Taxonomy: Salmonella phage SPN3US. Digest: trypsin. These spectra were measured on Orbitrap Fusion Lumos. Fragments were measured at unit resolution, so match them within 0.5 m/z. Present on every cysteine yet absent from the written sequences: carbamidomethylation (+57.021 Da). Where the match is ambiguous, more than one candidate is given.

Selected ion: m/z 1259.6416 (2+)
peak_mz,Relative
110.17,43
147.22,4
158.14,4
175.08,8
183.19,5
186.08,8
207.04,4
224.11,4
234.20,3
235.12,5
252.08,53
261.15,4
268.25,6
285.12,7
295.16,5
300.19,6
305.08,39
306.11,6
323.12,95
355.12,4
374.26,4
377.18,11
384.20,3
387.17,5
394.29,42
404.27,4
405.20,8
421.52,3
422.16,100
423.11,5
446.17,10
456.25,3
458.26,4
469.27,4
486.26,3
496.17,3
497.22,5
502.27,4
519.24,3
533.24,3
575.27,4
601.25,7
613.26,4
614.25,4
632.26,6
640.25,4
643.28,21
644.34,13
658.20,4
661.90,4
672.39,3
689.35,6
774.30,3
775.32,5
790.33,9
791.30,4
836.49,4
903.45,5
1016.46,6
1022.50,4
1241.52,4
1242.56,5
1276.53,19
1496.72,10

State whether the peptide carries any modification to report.
No.

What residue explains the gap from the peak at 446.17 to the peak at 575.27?
Observed difference: 129.10. Matching residue: glutamate (E). Residue mass: 129.04.

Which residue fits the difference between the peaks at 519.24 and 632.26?
A difference of 113.02 is observed; it matches leucine or isoleucine (L/I), residue mass 113.08.

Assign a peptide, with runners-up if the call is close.
HNAVPLGFADGYPYLLTNEASLR [high, 99%]

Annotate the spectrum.
175.08 -> y1; 446.17 -> y4; 575.27 -> y5; 790.33 -> y7; 903.45 -> y8; 1016.46 -> y9; 1276.53 -> y11; 1496.72 -> y13; 252.08 -> b2; 323.12 -> b3; 422.16 -> b4; 519.24 -> b5; 632.26 -> b6; 836.49 -> b8; 1022.50 -> b10; 1242.56 -> b12; 235.12 -> b2-17; 305.08 -> b3-18; 404.27 -> b4-18; 405.20 -> b4-17; 502.27 -> b5-17; 224.11 -> a2; 295.16 -> a3; 423.11 -> b4 iso1; 791.30 -> y7 iso1

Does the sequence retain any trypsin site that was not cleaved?
It has none.

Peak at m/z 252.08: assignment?
The peak at m/z 252.08 comes from b2, that is, the first 2 residues (HN), charge 1+.